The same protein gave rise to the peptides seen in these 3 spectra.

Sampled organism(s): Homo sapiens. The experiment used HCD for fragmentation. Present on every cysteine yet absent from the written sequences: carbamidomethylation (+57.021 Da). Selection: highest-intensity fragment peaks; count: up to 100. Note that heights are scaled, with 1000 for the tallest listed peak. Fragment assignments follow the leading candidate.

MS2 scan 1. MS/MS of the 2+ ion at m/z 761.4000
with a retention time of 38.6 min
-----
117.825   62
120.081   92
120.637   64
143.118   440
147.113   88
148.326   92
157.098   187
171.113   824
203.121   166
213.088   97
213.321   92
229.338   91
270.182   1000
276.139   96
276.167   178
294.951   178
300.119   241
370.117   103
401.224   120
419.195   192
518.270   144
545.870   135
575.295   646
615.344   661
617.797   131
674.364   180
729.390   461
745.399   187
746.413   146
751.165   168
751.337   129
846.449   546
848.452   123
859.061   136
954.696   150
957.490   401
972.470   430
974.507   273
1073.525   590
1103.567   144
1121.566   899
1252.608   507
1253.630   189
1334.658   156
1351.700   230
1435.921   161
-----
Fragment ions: 120.081 is F immonium | 143.118 is a2 | 147.113 is y1 | 157.098 is internal-VG | 171.113 is b2 | 270.182 is b3 | 401.224 is b4 | 518.270 is y4 | 575.295 is y5 | 674.364 is y6 | 745.399 is y7 | 846.449 is y8 | 957.490 is y9-NH3 | 974.507 is y9 | 1103.567 is y10-H2O | 1121.566 is y10 | 1252.608 is y11 | 1334.658 is y12-NH3
Sequences that fit:
  AVVMFQTAVGHSFK (confident, 99%)

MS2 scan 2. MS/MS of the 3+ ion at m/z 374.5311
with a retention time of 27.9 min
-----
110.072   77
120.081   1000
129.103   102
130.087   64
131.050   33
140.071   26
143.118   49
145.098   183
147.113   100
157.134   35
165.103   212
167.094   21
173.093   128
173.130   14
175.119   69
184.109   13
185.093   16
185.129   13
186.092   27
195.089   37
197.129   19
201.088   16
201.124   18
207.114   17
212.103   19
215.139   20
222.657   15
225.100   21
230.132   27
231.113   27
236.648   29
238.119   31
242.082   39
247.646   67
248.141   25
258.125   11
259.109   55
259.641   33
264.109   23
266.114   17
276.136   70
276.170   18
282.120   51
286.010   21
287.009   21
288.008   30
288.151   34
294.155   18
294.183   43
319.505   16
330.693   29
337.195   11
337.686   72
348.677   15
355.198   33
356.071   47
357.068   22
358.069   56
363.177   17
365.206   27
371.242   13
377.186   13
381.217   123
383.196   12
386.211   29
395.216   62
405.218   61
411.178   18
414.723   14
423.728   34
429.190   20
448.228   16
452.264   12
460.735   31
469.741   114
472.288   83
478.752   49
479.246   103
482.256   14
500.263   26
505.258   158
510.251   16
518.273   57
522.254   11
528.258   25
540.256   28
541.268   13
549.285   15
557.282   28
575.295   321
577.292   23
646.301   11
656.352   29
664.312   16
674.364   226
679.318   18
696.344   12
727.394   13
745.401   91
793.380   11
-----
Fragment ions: 110.072 is H immonium | 120.081 is F immonium | 129.103 is y1-H2O | 130.087 is y1-NH3 | 145.098 is internal-TA-CO | 147.113 is y1 | 167.094 is internal-GH-CO | 173.093 is internal-TA | 195.089 is internal-GH | 225.100 is internal-HS | 248.141 is a2 | 258.125 is b2-H2O | 259.109 is b2-NH3 | 259.641 is y4^2 | 264.109 is internal-GHS-H2O | 276.136 is b2 | 276.170 is y2-H2O | 282.120 is internal-GHS | 288.151 is y5^2 | 294.155 is internal-VGH | 294.183 is y2 | 337.686 is y6^2 | 377.186 is b3 | 381.217 is y3 | 414.723 is y8-H2O^2 | 423.728 is y8^2 | 429.190 is internal-GHSF | 478.752 is y9-H2O^2 | 479.246 is y9-NH3^2 | 500.263 is y4-H2O | 518.273 is y4 | 557.282 is y5-H2O | 575.295 is y5 | 656.352 is y6-H2O | 674.364 is y6 | 727.394 is y7-H2O | 745.401 is y7
Sequences that fit:
  FQTAVGHSFK (confident, 99%)

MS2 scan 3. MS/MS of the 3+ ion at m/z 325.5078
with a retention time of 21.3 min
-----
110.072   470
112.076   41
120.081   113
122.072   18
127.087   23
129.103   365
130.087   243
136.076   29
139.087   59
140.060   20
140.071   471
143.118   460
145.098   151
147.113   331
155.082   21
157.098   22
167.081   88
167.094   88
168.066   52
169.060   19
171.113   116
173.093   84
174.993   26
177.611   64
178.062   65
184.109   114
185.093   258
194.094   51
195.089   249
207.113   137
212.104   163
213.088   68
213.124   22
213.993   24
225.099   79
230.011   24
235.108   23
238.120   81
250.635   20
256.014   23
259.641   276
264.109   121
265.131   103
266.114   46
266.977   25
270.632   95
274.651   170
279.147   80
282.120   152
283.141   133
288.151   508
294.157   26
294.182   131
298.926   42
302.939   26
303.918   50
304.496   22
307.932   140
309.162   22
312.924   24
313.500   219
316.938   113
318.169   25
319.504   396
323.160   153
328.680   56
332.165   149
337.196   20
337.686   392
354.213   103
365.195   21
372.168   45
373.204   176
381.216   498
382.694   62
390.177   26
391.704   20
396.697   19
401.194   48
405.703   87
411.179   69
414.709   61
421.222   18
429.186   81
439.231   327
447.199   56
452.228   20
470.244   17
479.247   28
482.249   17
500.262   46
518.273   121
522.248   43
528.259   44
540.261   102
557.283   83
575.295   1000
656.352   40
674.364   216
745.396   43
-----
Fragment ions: 110.072 is H immonium | 120.081 is F immonium | 129.103 is y1-H2O | 130.087 is y1-NH3 | 143.118 is internal-AV-CO | 145.098 is internal-TA-CO | 147.113 is y1 | 155.082 is internal-TA-H2O | 157.098 is internal-VG | 167.094 is internal-GH-CO | 171.113 is internal-AV | 173.093 is internal-TA | 195.089 is internal-GH | 207.113 is internal-SF-CO | 212.104 is b2-H2O | 213.088 is b2-NH3 | 225.099 is internal-HS | 235.108 is internal-SF | 250.635 is y4-H2O^2 | 259.641 is y4^2 | 264.109 is internal-GHS-H2O | 279.147 is y5-H2O^2 | 282.120 is internal-GHS | 283.141 is b3-H2O | 288.151 is y5^2 | 294.157 is internal-VGH | 294.182 is y2 | 319.504 is p-H2O^3 | 328.680 is y6-H2O^2 | 332.165 is b7-H2O^2 | 337.686 is y6^2 | 365.195 is internal-AVGH | 372.168 is internal-HSF | 373.204 is y7^2 | 381.216 is y3 | 405.703 is b8-H2O^2 | 414.709 is b8^2 | 429.186 is internal-GHSF | 439.231 is b5-H2O | 500.262 is y4-H2O | 518.273 is y4 | 557.283 is y5-H2O | 575.295 is y5 | 656.352 is y6-H2O | 674.364 is y6 | 745.396 is y7
Sequences that fit:
  QTAVGHSFK (confident, 99%)

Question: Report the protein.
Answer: Lysosome-associated membrane glycoprotein 3 (LAMP3, Q9UQV4).

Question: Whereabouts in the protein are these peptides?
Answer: AVVMFQTAVGHSFK (325-338), FQTAVGHSFK (329-338), QTAVGHSFK (330-338).

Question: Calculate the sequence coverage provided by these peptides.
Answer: 3%, that is 14 of 416 residues.